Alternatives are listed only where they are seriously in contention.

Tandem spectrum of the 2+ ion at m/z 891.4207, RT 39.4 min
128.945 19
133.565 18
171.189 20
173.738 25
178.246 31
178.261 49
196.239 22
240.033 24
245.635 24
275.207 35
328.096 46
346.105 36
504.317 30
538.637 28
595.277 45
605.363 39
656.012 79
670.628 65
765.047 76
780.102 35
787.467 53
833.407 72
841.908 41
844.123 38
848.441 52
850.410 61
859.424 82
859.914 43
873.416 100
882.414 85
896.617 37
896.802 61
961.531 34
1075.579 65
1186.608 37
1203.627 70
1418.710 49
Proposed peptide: ESM(ox)SQQNLNETTQKK (99%)
PTMs: oxidation on M3
Theoretical neutral mass: 1780.8261 Da
Precursor error: +0.4 ppm
Measured neutral mass: 1780.827 Da
Labelled peaks: 882.414 (p-H2O²⁺), 859.424 (p-CH4SO²⁺), 1203.627 (y10), 1075.579 (y9), 848.441 (y7), 1418.710 (y12), 605.363 (y5), 1186.608 (y10-NH3), 346.105 (b3-H2O), 275.207 (y2), 961.531 (y8), 504.317 (y4)

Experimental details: Experimental condition: organism: Saccharomyces cerevisiae. Cleaved with trypsin. Fragmentation type: HCD.